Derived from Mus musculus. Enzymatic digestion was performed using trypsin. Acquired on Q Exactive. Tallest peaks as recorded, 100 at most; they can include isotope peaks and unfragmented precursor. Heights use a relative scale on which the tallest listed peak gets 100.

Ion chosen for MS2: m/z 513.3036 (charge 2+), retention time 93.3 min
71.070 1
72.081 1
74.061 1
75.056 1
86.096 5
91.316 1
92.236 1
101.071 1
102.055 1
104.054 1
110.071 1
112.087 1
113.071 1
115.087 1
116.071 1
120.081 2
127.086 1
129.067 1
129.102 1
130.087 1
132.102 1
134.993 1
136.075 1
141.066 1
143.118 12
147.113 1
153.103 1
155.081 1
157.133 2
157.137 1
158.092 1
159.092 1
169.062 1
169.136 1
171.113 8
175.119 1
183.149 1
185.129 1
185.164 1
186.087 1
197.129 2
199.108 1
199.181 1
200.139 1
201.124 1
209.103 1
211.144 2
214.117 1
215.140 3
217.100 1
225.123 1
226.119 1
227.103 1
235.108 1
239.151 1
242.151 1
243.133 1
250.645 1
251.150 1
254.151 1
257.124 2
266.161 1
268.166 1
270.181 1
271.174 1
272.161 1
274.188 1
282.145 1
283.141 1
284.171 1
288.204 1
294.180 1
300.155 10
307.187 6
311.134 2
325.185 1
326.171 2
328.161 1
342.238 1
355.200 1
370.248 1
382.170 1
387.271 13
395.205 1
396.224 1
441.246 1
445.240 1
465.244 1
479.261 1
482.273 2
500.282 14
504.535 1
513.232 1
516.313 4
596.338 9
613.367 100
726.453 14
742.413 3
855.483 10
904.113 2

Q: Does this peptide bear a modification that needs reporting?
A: No, there is none to report.

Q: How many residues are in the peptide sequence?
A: Number of residues: 9.

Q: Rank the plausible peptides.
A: GIEIPEVRL, probability 0.99

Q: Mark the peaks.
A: 72.08 -> Imm-V | 86.10 -> Imm-L/I | 102.06 -> Imm-E | 112.09 -> Imm-R-NH3 | 132.10 -> y1 | 143.12 -> a2 | 153.10 -> b2-H2O | 171.11 -> b2 | 183.15 -> internal IP-CO | 199.11 -> internal PE-CO | 211.14 -> internal IP | 215.14 -> internal IE-CO | 225.12 -> internal IE-H2O | 227.10 -> internal PE | 243.13 -> internal IE | 271.17 -> y2-NH3 | 272.16 -> a3 | 282.15 -> b3-H2O | 288.20 -> y2 | 300.16 -> b3 | 307.19 -> y5++ | 326.17 -> internal PEV | 370.25 -> y3-NH3 | 387.27 -> y3 | 482.27 -> internal PEVR | 516.31 -> y4 | 596.34 -> y5-NH3 | 613.37 -> y5 | 726.45 -> y6

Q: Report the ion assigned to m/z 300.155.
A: Assignment for m/z 300.155: b3, i.e. the first 3 residues (GIE), charge 1+.

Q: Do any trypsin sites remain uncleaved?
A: The count is 1, after R8.